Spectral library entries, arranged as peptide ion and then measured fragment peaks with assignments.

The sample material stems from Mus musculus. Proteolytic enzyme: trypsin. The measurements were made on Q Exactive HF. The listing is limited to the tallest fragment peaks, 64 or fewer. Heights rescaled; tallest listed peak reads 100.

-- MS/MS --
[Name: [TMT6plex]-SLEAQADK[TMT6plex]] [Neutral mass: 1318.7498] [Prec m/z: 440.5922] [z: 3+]
m/z,INTENSITY [%],Annotation
559.3297,100.00,b3
376.2759,46.85,y1
430.2867,46.00,b2
230.1704,38.99,tag ion
491.3033,37.21,y2
317.2023,32.28,b1
531.3345,26.05,a3
562.3408,25.37,y3
630.3661,16.96,b4
101.0715,14.97,Q immonium
102.0556,13.70,E immonium
402.2916,12.29,a2
673.3722,11.70,y4-NH3
460.2611,9.61,
175.1190,9.46,
647.3934,8.07,
155.0816,7.72,
602.3698,7.01,a4
120.0811,6.15,
158.0926,6.07,
723.3821,5.66,
183.0763,5.26,
289.2069,4.97,a1
584.3614,4.70,
359.2125,4.53,
541.3184,4.32,b3-H2O
412.2758,4.08,b2-H2O
200.1029,3.73,internal AQ
305.1608,3.63,
725.3911,3.52,
188.1597,3.39,
522.3037,3.31,
758.4244,2.91,b5
558.3284,1.83,
730.4286,1.71,a5
173.1497,1.62,
722.3796,1.59,
193.1416,1.54,
186.1530,1.54,
336.6977,1.52,y4-H2O^2+
201.6497,1.52,
110.0719,1.51,
176.1600,1.45,
515.3022,1.45,
215.6846,1.38,
216.1450,1.35,
629.3773,1.34,
562.2947,1.33,
158.6127,1.32,
190.0978,1.25,
112.0873,1.24,
384.2823,1.23,
490.2978,1.22,
154.0977,1.17,
330.2709,1.17,
141.0657,1.16,
418.7457,1.15,
159.0760,1.14,
331.2177,1.14,
386.7639,1.12,
299.1923,1.09,
175.1564,1.08,
612.3570,1.05,b4-H2O
P(correct): 99%

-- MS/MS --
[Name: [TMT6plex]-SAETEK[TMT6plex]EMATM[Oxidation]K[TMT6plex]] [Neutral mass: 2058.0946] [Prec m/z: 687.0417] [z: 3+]
m/z,INTENSITY [%],Annotation
230.1706,100.00,tag ion
665.7073,40.51,prec-CH4SO^3+
175.1192,24.03,
376.2763,23.55,y1
919.4957,22.42,
433.2979,16.37,
616.3494,15.30,
617.3421,13.35,b7^2+
517.2825,11.83,b3
918.9946,11.60,
603.3445,10.42,
317.2027,10.17,b1
558.3090,9.96,
681.3901,9.70,
747.3746,9.51,b5
188.1600,8.86,
459.3147,8.36,y2-CH4SO
1215.6437,8.33,
173.1499,8.28,
762.4413,8.27,y5-CH4SO
301.2444,7.66,
273.2128,7.46,
560.3608,7.27,y3-CH4SO
718.3787,7.25,b9^2+
631.3994,6.93,y4-CH4SO
1217.6420,6.91,
389.3081,6.77,
176.1600,6.36,
388.2403,6.35,b2
883.4768,6.33,
110.0719,6.04,
488.2891,5.91,
682.8625,5.87,b8^2+
665.3750,5.70,
659.3546,5.65,
891.4814,5.63,y6-CH4SO
343.2551,5.54,
618.3331,5.34,b4
186.1531,5.29,
910.9866,5.27,
646.3391,5.19,
1680.8628,5.05,
358.2304,5.00,
175.1568,4.98,
586.3781,4.77,
552.8203,4.58,b6^2+
739.9172,4.52,
984.4865,4.42,
729.4203,4.36,
458.2798,4.28,
588.3554,4.28,
769.4121,4.18,
1218.5817,4.08,
301.2076,3.92,
839.9547,3.87,
678.8685,3.79,
754.9063,3.76,
814.4122,3.75,
1686.8584,3.68,
229.1672,3.65,
624.8737,3.61,
331.2177,3.58,
910.4871,3.56,
289.2073,3.42,a1
P(correct): 98%

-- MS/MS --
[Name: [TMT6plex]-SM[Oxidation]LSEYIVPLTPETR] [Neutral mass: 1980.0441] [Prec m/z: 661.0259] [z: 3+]
m/z,INTENSITY [%],Annotation
136.0759,100.00,Y immonium
813.4478,95.31,y7
793.3978,79.69,b5
729.3995,47.36,b5-CH4SO
230.1705,46.58,tag ion
956.4611,39.53,b6
276.1671,37.84,y2
892.4634,34.11,b6-CH4SO
110.0718,33.96,
183.1494,31.05,internal PL-CO
376.2762,30.81,
502.2627,28.47,y4
603.3102,21.50,y5
211.1445,20.63,internal PL
485.2362,20.31,y4-NH3
175.1192,19.06,y1
120.0812,17.81,
489.3604,17.69,
464.2386,17.36,b2
577.3218,15.89,b3
864.4674,15.67,
716.3945,13.84,y6
701.4052,13.75,
323.6756,13.32,
928.4686,12.81,a6
618.3681,12.62,
664.3560,12.37,b4
227.1032,11.55,internal PE
765.4031,11.41,a5
600.3556,11.40,b4-CH4SO
1033.5187,11.07,
102.0555,10.90,E immonium
343.2542,10.42,
912.5171,10.36,y8
185.1653,10.27,
769.4229,10.11,
199.0716,9.83,
490.3235,9.41,
259.1407,8.82,y2-NH3
199.1077,8.59,internal TP
313.7131,8.18,
312.1918,8.12,internal PLT
711.3886,8.01,
513.3244,7.93,b3-CH4SO
1005.5497,7.75,b7-CH4SO
317.2022,7.29,b1
158.0925,7.21,y1-NH3
328.1509,6.92,internal TPE
775.3874,6.69,b5-H2O
549.3281,6.62,a3
626.4210,6.52,
646.3448,6.15,b4-H2O
119.0496,6.10,
169.1336,6.04,internal VP-CO
804.4484,6.03,
559.2863,5.51,
400.2399,5.49,b2-CH4SO
1069.5438,4.86,b7
261.1562,4.82,
197.1290,4.68,internal VP
485.3293,4.64,
101.0716,4.62,
442.2302,4.55,
332.6815,4.43,
P(correct): 99%

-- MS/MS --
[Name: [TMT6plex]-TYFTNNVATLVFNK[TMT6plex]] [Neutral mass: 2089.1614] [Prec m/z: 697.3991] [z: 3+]
m/z,INTENSITY [%],Annotation
637.3889,100.00,y3
970.4856,97.07,b6
230.1706,85.60,tag ion
641.3510,73.39,b3
856.4426,71.29,b5
490.3196,67.68,y2
494.2823,46.44,b2
742.3990,44.70,b4
736.4575,44.34,y4
376.2764,43.09,y1
120.0812,32.98,F immonium
485.7465,29.13,
942.4899,21.09,a6
477.2336,19.74,
331.2185,17.85,b1
187.1445,15.70,internal TL-CO
953.4600,14.70,b6-NH3
724.3887,14.56,b4-H2O
362.6976,13.98,
613.3557,13.79,a3
313.1150,13.20,
1069.5555,13.04,b7
229.0935,12.56,internal NN
1223.6292,12.35,b9-H2O
215.1396,11.37,internal TL
535.2804,11.18,
473.2924,9.17,y2-NH3
950.5875,8.26,y6
838.4340,7.89,b5-H2O
849.5385,7.82,y5
268.1664,7.64,
828.4468,7.55,a5
419.7192,7.26,
466.2878,7.18,a2
212.0673,6.85,
1021.6256,6.82,y7
219.1499,6.73,
186.1243,6.59,internal NV-CO
504.2568,6.59,
476.7408,6.54,
1041.5625,5.98,a7
468.2282,5.93,
330.1409,5.73,internal TNN
185.1651,5.44,
188.1599,5.42,
714.4068,5.27,a4
216.0986,5.21,internal TN
512.7703,5.13,
925.4688,5.12,
620.3605,5.10,y3-NH3
1140.5907,4.90,b8
254.1505,4.84,
173.0923,4.76,internal AT
428.2345,4.50,
367.1617,4.24,
303.2232,4.23,a1
330.2707,4.12,
184.0719,4.09,
302.5855,4.05,
214.1189,3.97,internal NV
812.4197,3.91,
348.7005,3.56,
240.1711,3.50,
313.2441,3.46,
P(correct): 99%

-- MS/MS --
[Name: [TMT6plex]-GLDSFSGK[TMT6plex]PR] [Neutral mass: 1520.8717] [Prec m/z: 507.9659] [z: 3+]
m/z,INTENSITY [%],Annotation
230.1703,100.00,tag ion
515.3033,44.07,b3
120.0811,40.18,F immonium
602.3362,20.61,b4
504.2960,16.41,y7^2+
376.2756,14.45,
175.1190,13.71,y1
255.1453,13.55,y2-NH3
110.0718,12.80,
272.1719,11.90,y2
682.8787,11.68,
352.7286,11.44,
188.1598,10.06,
502.3205,9.90,internal SGK[TMT6plex]
415.2864,9.47,internal GK[TMT6plex]
287.1913,9.34,b1
400.2761,8.93,b2
158.0926,8.31,y1-NH3
372.2806,8.27,a2
473.3298,8.04,
773.4846,7.58,y5
301.2435,7.44,
207.1135,7.17,internal SF-CO
247.1964,7.01,
1207.6260,7.01,
112.0874,6.96,R-NH3 immonium
186.1527,6.93,
625.8609,6.64,b8^2+
352.2264,6.35,
910.4807,6.32,
140.0819,6.23,
273.2124,6.08,
850.4578,6.04,
756.4583,5.96,y5-NH3
248.1801,5.84,
475.8067,5.74,
721.4078,5.68,a5
749.4007,5.37,b5
212.1399,5.32,
1211.6434,5.20,
115.0870,5.20,
474.3269,5.02,
611.8624,4.82,
682.3785,4.70,
852.4668,4.68,
686.4495,4.67,y4
574.3380,4.60,a4
561.8092,4.36,y8^2+
169.0971,4.22,
1007.5854,4.04,y7
1213.6377,3.90,
141.1022,3.77,
214.6211,3.04,
621.4129,2.45,
646.8627,2.42,
313.2442,2.39,
455.3186,2.31,internal K[TMT6plex]P
343.2540,2.28,
235.1074,2.28,internal SF
229.1668,2.17,
175.1563,2.16,
1195.6154,2.14,
1122.6013,2.09,y8
259.1970,2.06,a1
P(correct): 99%

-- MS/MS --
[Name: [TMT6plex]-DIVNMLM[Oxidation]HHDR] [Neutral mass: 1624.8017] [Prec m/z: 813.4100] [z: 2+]
m/z,INTENSITY [%],Annotation
230.1706,100.00,tag ion
345.1977,35.40,b1
175.1193,32.20,y1
110.0719,26.00,H immonium
343.2549,25.37,
358.2294,20.43,
671.3945,20.08,b4
414.2921,18.20,
376.2764,17.33,
528.2988,16.99,
315.2596,16.70,
802.4353,16.58,b5
1149.6102,15.89,
781.4088,15.38,prec-CH4SO^2+
171.0767,14.20,
458.2819,14.12,b2
430.2871,11.47,a2
330.2341,11.45,
557.3514,10.88,b3
915.5201,10.81,b6
998.5555,9.42,b7-CH4SO
188.1598,9.27,
120.0813,8.80,
287.1923,8.04,
155.0818,7.97,
273.2129,7.67,
1220.6482,7.42,
1217.6230,7.14,y10-CH4SO
1405.6849,7.14,
176.1600,6.78,
268.1293,6.70,
226.1188,6.52,
1404.6766,6.49,
253.0935,6.38,
577.3538,6.37,
143.0818,6.36,
834.4542,6.36,
760.3942,6.18,
490.3207,6.07,
410.1777,5.98,y3-NH3
564.2641,5.91,y4
740.3768,5.88,
158.0927,5.68,y1-NH3
1005.4723,5.45,y8-CH4SO
101.0715,5.45,
169.0975,5.42,
1104.5377,5.17,y9-CH4SO
981.5223,5.08,
781.9468,5.01,
270.1069,4.90,
159.1006,4.77,
643.4013,4.61,a4
474.2319,4.52,
634.3734,4.46,
774.4401,4.40,a5
290.1483,4.39,y2
386.2970,4.35,
136.0760,4.35,
427.2061,4.34,y3
747.4186,4.33,
568.8376,4.25,
116.0711,4.24,
229.1662,4.06,
894.4638,4.03,
P(correct): 99%